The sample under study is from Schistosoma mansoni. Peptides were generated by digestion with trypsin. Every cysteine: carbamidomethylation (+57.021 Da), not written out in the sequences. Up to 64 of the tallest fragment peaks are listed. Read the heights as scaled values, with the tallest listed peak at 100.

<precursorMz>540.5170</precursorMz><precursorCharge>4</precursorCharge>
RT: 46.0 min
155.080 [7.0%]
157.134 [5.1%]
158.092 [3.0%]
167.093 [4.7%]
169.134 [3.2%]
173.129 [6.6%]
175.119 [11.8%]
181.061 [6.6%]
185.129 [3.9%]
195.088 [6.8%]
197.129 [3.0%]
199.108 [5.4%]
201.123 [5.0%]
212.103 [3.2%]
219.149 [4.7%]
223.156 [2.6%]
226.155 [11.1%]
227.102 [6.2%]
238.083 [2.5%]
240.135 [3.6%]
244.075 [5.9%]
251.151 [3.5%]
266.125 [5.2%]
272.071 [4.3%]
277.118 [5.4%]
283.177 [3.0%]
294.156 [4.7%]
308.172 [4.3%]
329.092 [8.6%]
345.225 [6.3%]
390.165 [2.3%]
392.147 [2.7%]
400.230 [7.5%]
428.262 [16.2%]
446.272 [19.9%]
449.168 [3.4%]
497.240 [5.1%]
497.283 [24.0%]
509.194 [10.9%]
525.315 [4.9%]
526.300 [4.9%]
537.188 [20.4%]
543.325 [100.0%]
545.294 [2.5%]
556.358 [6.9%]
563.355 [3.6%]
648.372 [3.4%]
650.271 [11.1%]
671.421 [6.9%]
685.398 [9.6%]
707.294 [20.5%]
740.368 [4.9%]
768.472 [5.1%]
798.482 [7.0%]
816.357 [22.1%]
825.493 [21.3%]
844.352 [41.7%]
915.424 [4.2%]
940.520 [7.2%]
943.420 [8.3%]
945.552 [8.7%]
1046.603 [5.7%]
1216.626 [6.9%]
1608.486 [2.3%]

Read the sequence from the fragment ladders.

The precursor sits at m/z 540.5170 with charge 4+, so the neutral mass is 2158.039 Da.

y series from the C-terminal end, starting value H2O + H+ (19.018):
y1 175.119: +156.101 = R
y3 345.225: +170.106 = a gap consistent with A + V, or G + L/I
y4 446.272: +101.047 = T
y5 543.325: +97.053 = P
y6 671.421: +128.096 = K
y7 768.472: +97.051 = P
y8 825.493: +57.021 = G
y9 940.520: +115.027 = D
y11 1216.626: +276.106 = a gap consistent with E + F
What remains between the final y ion and the whole peptide (MH+)? 942.42 = a gap of unknown composition

b series (read from the N-terminus; start 1.007, a proton):
b? 272.071: +271.064 = a gap of unknown composition
b? 329.092: +57.021 = G
b? 537.188: +208.096 = a gap consistent with A + H
b? 650.271: +113.083 = L/I
b? 707.294: +57.023 = G
b? 844.352: +137.058 = H
b? 943.420: +99.068 = V

That gives [271.064 Da]G[208.096 Da]LGHV[276.106 Da]DGPKPT[170.106 Da]R; these steps do not settle the rest. Read L as L or I.

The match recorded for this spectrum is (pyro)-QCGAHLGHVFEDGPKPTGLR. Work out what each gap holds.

Gap 271.064 -> (pyro)-QC(cam) (271.063)
Gap 208.096 -> AH (208.096)
Gap 276.106 -> FE (276.111)
Gap 170.106 -> GL (170.106)
Peptide mass: 2158.038 Da (calculated).

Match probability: 99%
Interpreted peaks: y1 at 175.119 | y3 at 345.225 | y4 at 446.272 | y5 at 543.325 | y6 at 671.421 | y7 at 768.472 | y8 at 825.493 | y9 at 940.520 | y11 at 1216.626 | b2 at 272.071 | b3 at 329.092 | b5 at 537.188 | b6 at 650.271 | b7 at 707.294 | b8 at 844.352 | b9 at 943.420 | y1-NH3 at 158.092 | y4-H2O at 428.262 | y5-H2O at 525.315 | y5-NH3 at 526.300 | a2 at 244.075 | a5 at 509.194 | a8 at 816.357 | a9 at 915.424 | int GH-CO at 167.093 | int GH at 195.088 | int PT at 199.108 | int HL-CO at 223.156 | int PK at 226.155 | int HL at 251.151 | int GAH at 266.125 | int FE at 277.118 | int GPK at 283.177 | int GHV at 294.156 | int HLG at 308.172 | int FED at 392.147 | int FEDG at 449.168
Looks chimeric with: IAPEYTFIEKPVGR (3+, m/z 540.63): b2 at 185.129 | y5 at 556.358 | y6 at 685.398 | y7 at 798.482 | y8 at 945.552 | y9 at 1046.603